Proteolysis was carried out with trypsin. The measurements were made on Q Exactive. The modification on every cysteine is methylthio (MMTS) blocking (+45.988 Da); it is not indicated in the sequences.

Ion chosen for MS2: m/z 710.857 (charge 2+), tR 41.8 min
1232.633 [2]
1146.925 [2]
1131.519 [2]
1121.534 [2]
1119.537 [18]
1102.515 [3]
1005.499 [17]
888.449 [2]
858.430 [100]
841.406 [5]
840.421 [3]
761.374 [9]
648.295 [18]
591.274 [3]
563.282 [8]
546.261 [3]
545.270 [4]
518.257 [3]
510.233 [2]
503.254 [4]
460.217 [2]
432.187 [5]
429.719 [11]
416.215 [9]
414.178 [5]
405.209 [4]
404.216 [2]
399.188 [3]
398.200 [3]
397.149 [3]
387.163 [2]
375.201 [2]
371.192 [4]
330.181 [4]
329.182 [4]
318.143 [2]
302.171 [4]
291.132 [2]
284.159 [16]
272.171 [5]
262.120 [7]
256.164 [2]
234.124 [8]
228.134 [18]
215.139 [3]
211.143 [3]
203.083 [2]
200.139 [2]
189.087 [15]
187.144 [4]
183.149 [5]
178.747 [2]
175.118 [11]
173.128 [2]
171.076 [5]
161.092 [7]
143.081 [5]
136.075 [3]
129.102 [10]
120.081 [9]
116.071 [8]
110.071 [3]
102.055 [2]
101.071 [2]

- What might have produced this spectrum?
  STINFPIGGETER
Reliability: high, 99%

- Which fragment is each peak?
  102.055,immonium E
120.081,immonium F
161.092,a2+
171.076,b2-H2O+
175.118,y1+
183.149,PI-CO internal
187.144,TI-CO internal
189.087,b2+
200.139,IN-CO internal
211.143,PI internal
215.139,TI internal
228.134,IN internal
234.124,NF-CO internal
262.120,NF internal
284.159,b3-H2O+
302.171,b3+
329.182,TIN internal
375.201,INF internal
398.200,b4-H2O+
399.188,b4-NH3+
405.209,y3+
416.215,b4+
429.719,y8++
503.254,y9++
545.270,b5-H2O+
563.282,b5+
591.274,y5+
648.295,y6+
761.374,y7+
840.421,y8-H2O+
841.406,y8-NH3+
858.430,y8+
1005.499,y9+
1102.515,y10-NH3+
1119.537,y10+
1232.633,y11+

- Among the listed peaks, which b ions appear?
  b2, b3, b4 and b5.

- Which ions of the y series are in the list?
  y1, y3, y5, y6, y7, y8, y9, y10 and y11.

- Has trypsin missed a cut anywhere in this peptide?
  No, none.